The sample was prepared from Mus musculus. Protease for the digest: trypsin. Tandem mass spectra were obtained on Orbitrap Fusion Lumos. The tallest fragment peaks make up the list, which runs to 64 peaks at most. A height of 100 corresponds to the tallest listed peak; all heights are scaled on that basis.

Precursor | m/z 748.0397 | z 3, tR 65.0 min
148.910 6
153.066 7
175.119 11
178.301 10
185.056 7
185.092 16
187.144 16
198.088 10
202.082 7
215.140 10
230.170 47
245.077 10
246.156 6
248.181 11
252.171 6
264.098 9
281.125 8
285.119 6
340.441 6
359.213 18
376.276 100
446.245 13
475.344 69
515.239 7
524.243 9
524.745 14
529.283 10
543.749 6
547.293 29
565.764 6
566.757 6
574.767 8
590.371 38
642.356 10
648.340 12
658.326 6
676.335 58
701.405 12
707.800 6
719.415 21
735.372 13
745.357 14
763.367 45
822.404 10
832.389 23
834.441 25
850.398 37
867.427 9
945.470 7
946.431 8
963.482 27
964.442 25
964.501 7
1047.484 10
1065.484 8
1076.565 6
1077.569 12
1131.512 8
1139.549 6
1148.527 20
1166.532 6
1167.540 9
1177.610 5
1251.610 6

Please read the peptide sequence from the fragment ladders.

The precursor has m/z 748.0397 and charge 3+, which gives a neutral mass of 2241.097 Da.

Stepping through the y ions from the C-terminus, beginning from water plus a proton (19.018):
y1 376.276: +357.258 = K(+229.16)
y2 475.344: +99.068 = V
y3 590.371: +115.027 = D
y4 719.415: +129.044 = E
y5 834.441: +115.026 = D
y6 963.482: +129.041 = E
y7 1076.565: +113.083 = L/I
y8 1177.610: +101.045 = T
Last y ion to whole peptide (MH+): 1064.49 = a gap of unknown composition

b ions in order from the N-terminus, measured from a proton (1.007):
b1 359.213: +358.206 = E with the terminal +229.16
b2 446.245: +87.032 = S
b3 547.293: +101.048 = T
b4 676.335: +129.042 = E
b5 763.367: +87.032 = S
b6 850.398: +87.031 = S
b7 964.442: +114.044 = N
b8 1065.484: +101.042 = T
b9 1166.532: +101.048 = T

Answer: the peptide is [+229.1629]-ESTESSNTTIEDEDVK[+229.1629], with calculated mass 2241.090 Da. The masses do not tell L from I, so that choice is not read from the ladders.

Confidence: 99%
Annotation:
376.276 → y1
475.344 → y2
590.371 → y3
719.415 → y4
834.441 → y5
963.482 → y6
1076.565 → y7
1177.610 → y8
359.213 → b1
446.245 → b2
547.293 → b3
676.335 → b4
763.367 → b5
850.398 → b6
964.442 → b7
1065.484 → b8
1166.532 → b9
701.405 → y4-H2O
945.470 → y6-H2O
529.283 → b3-H2O
658.326 → b4-H2O
745.357 → b5-H2O
832.389 → b6-H2O
946.431 → b7-H2O
1047.484 → b8-H2O
1148.527 → b9-H2O
648.340 → a4
735.372 → a5
822.404 → a6
187.144 → internal TI-CO
202.082 → internal SN
215.140 → internal TI
245.077 → internal ED
230.170 → whole tag